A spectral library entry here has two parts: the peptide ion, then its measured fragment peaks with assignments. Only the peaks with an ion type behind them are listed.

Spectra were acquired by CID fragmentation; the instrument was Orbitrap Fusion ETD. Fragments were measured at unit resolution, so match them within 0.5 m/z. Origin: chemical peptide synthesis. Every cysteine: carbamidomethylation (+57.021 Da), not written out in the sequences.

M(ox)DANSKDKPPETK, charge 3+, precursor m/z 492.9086
248.1 249 y2
263.0 63 b2
334.1 43 b3
448.3 32 b4
453.8 81 b8^2
471.8 1000 y8^2
474.2 57 y4
486.9 143 prec-18^3
571.3 174 y5
607.7 166 y11^2
615.5 556 b11^2
665.5 168 y12^2
778.3 33 b7
How sure: 99%

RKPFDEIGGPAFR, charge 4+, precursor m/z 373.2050
129.1 23 a1
175.1 43 y1
245.7 831 y4^2
274.2 197 y5^2
322.2 266 y2
334.3 120 b9^3
393.2 288 y3
394.2 68 y3 13C
434.9 84 b7-18^2
443.9 140 b7^2
490.3 184 y4
500.8 1000 b9^2
547.3 28 y5
604.3 22 y6
How sure: 99%